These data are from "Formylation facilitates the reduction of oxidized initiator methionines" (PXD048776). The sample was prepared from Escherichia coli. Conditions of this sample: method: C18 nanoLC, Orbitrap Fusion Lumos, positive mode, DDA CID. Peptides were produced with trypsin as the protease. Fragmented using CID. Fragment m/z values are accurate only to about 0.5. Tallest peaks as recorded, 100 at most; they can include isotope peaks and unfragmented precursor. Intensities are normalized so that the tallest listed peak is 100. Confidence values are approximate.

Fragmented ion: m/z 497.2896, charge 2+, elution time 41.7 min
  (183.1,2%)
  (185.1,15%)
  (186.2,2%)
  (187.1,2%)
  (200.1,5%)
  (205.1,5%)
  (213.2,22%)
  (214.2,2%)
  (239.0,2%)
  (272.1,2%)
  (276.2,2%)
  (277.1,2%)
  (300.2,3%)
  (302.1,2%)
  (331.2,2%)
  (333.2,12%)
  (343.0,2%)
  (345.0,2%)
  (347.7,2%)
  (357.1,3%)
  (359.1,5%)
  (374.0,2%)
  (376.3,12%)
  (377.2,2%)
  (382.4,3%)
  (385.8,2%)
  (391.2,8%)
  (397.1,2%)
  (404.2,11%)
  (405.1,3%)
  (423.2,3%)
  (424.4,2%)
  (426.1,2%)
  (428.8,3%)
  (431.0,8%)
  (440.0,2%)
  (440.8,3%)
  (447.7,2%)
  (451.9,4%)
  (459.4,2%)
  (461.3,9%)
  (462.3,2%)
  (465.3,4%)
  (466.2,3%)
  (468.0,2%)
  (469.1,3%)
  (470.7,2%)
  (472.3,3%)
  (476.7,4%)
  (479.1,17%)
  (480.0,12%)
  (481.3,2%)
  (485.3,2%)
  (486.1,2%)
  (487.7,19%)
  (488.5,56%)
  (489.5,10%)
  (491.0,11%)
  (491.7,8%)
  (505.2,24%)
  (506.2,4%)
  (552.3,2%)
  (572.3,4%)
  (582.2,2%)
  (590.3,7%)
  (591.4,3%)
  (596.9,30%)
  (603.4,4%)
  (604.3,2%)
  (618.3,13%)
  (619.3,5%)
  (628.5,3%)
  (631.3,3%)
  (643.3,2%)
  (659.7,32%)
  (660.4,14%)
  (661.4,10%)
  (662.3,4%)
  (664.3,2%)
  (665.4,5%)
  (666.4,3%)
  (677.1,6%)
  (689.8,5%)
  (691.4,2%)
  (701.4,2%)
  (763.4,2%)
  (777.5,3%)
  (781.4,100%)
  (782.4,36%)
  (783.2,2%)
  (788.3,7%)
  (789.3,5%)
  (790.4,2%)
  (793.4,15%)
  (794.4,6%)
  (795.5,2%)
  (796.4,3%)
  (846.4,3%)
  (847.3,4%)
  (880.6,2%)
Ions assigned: a2 at 185.1, b2 at 213.2, y3 at 333.2, b3 at 376.3, b3 iso1 at 377.2, y7(2+) at 391.2, y4 at 404.2, y4 iso1 at 405.1, a4 at 461.3, precursor-18(2+) at 488.5, y5 at 505.2, y5 iso1 at 506.2, b5-18 at 572.3, b5 at 590.3, b5 iso1 at 591.4, y6 at 618.3, y6 iso1 at 619.3, b6 at 661.4, b6 iso1 at 662.3, y7 at 781.4, y7 iso1 at 782.4
Leading candidate: IVYITAGTR (firm, 99%)
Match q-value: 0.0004 | Neutral mass: 992.565 Da